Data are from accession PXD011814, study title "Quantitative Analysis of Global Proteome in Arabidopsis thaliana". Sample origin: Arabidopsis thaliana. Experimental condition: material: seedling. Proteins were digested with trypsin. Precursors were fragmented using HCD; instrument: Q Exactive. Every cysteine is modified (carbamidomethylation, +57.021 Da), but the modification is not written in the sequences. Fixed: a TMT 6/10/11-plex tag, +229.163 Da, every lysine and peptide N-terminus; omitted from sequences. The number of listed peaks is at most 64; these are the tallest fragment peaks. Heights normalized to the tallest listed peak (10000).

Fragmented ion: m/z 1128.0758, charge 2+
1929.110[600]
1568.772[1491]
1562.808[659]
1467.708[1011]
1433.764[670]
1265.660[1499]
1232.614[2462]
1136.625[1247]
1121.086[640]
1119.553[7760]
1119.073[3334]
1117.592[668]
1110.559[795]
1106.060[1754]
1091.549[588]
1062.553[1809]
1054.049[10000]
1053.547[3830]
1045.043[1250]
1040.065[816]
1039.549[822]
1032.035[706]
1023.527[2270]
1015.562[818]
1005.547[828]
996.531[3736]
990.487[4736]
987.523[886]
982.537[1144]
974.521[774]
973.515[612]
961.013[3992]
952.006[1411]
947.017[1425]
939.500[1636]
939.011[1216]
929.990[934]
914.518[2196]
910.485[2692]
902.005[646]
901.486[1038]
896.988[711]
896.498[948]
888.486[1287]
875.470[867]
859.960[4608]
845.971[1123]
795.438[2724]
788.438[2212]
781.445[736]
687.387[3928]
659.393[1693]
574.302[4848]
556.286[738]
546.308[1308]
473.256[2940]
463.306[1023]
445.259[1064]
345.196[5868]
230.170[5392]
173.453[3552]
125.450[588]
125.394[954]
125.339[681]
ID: DQTITSDEIKETTANM, 99%
Theoretical neutral mass: 2254.1404 Da; Precursor error: -1.5 ppm; Explained intensity: 65%
Identified fragments:
1929.110[600] "n/a"
1568.772[1491] "y12"
1562.808[659] "n/a"
1467.708[1011] "y11"
1433.764[670] "n/a"
1265.660[1499] "y9"
1232.614[2462] "b9"
1136.625[1247] "y8"
1121.086[640] "n/a"
1119.553[7760] "b8"
1119.073[3334] "p-H2O^2"
1117.592[668] "n/a"
1110.559[795] "n/a"
1106.060[1754] "n/a"
1091.549[588] "n/a"
1062.553[1809] "n/a"
1054.049[10000] "n/a"
1053.547[3830] "b15^2"
1045.043[1250] "b15-NH3^2"
1040.065[816] "n/a"
1039.549[822] "n/a"
1032.035[706] "n/a"
1023.527[2270] "y7"
1015.562[818] "n/a"
1005.547[828] "n/a"
996.531[3736] "b14^2"
990.487[4736] "b7"
987.523[886] "b14-H2O^2"
982.537[1144] "n/a"
974.521[774] "n/a"
973.515[612] "n/a"
961.013[3992] "b13^2"
952.006[1411] "b13-H2O^2"
947.017[1425] "n/a"
939.500[1636] "n/a"
939.011[1216] "n/a"
929.990[934] "n/a"
914.518[2196] "n/a"
910.485[2692] "b12^2"
902.005[646] "n/a"
901.486[1038] "b12-H2O^2"
896.988[711] "n/a"
896.498[948] "n/a"
888.486[1287] "n/a"
875.470[867] "b6"
859.960[4608] "b11^2"
845.971[1123] "n/a"
795.438[2724] "b10^2"
788.438[2212] "b5"
781.445[736] "n/a"
687.387[3928] "b4"
659.393[1693] "a4"
574.302[4848] "b3"
556.286[738] "b3-H2O"
546.308[1308] "a3"
473.256[2940] "b2"
463.306[1023] "n/a"
445.259[1064] "a2"
345.196[5868] "b1"
230.170[5392] "cleaved tag"
173.453[3552] "n/a"
125.450[588] "n/a"
125.394[954] "n/a"
125.339[681] "n/a"